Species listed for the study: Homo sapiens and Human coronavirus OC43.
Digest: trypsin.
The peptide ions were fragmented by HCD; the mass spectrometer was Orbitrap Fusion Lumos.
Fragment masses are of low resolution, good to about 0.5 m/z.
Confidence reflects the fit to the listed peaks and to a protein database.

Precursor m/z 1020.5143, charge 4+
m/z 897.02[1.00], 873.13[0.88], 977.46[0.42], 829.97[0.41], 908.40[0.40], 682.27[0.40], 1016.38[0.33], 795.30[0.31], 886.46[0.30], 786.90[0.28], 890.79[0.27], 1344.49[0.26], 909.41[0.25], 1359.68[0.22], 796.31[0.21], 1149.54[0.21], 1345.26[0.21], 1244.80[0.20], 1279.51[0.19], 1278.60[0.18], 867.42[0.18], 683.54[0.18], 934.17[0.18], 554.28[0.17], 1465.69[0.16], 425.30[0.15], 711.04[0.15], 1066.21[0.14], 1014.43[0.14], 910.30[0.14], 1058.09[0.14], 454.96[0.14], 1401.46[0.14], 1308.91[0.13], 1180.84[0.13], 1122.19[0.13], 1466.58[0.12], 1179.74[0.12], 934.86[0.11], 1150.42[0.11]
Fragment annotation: 425.30 = y3 +HIR; 554.28 = y4 +E; 682.27 = y5 +Q; 795.30 = y6 +L; 908.40 = y7 +L; 1149.54 = y9 +QI; 1278.60 = y10 +E; 1122.19 = b19^2+; 1179.74 = b20^2+ +D; 786.90 = b20^3+; 829.97 = b21^3+ +E; 1308.91 = b22^2+ +E; 873.13 = b22^3+; 934.17 = b24^3+ +AL; 977.46 = b25^3+ +E; 1344.49 = b23^2+ or y22-H2O^2+; 909.41 = y7 13C; 1150.42 = y9 13C
Suggested sequence: KPC[Carbamidomethyl]PVQIVLAHEDDHNFELDEEALEQILLQEHIR selected as M+1 (confidence 85%); alternatively anything else (confidence 15%)
Mods: carbamidomethylation on C3; Share of listed intensity explained: 51%; Protein: Atlastin-2 (ATL2, Q8NHH9); Position in protein: 57-90